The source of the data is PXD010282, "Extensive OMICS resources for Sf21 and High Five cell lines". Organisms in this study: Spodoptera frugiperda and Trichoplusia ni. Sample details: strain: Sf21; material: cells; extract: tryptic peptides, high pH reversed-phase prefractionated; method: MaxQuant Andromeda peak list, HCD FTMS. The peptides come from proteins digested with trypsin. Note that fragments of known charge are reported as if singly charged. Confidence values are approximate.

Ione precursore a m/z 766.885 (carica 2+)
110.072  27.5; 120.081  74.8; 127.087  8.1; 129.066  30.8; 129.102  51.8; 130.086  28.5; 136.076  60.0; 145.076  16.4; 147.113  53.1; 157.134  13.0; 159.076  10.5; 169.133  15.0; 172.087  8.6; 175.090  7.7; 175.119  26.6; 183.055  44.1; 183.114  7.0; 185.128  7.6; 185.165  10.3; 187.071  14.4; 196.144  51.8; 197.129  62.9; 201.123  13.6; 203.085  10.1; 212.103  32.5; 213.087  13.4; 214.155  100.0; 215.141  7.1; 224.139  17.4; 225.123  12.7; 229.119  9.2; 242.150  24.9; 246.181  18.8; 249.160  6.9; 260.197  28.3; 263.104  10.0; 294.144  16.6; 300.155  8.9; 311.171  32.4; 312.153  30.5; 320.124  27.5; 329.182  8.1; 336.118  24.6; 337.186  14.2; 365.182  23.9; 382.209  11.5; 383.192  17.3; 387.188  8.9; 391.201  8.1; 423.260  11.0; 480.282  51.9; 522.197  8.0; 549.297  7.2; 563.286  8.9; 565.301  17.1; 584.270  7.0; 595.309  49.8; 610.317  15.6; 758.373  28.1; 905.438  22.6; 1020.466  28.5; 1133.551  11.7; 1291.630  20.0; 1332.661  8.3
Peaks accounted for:
- y1, 147.113
- y2, 260.197
- y3, 423.260
- y4, 480.282
- y5, 595.309
- y6, 758.373
- y7, 905.438
- y8, 1020.466
- y9, 1133.551
- y11, 1291.630
- b2, 242.150
- b3, 329.182
- y1-H2O, 129.102
- y1-NH3, 130.086
- b2-H2O, 224.139
- b2-NH3, 225.123
- b3-H2O, 311.171
- b3-NH3, 312.153
- b4-H2O, 382.209
- b4-NH3, 383.192
- b6-H2O, 610.317
- a2, 214.155
- AL-CO internal, 157.134
- SA internal, 159.076
- IS-H2O internal, 183.114
- AL internal, 185.128
- IS internal, 201.123
- LD internal, 229.119
- DF internal, 263.104
- ALD internal, 300.155
- YN(deam)G internal, 336.118
- SALD internal, 387.188
- imm. F, 120.081
- imm. Y, 136.076
Candidates:
#1 QISALDFYN(deam)GYIK, high, 99%
Elemental formula: C72H105N15O22 | Monoisotopic mass: 1531.7559 Da | Cleavages seen: 11 of 12 | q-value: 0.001 | Observed mass: 1531.755 Da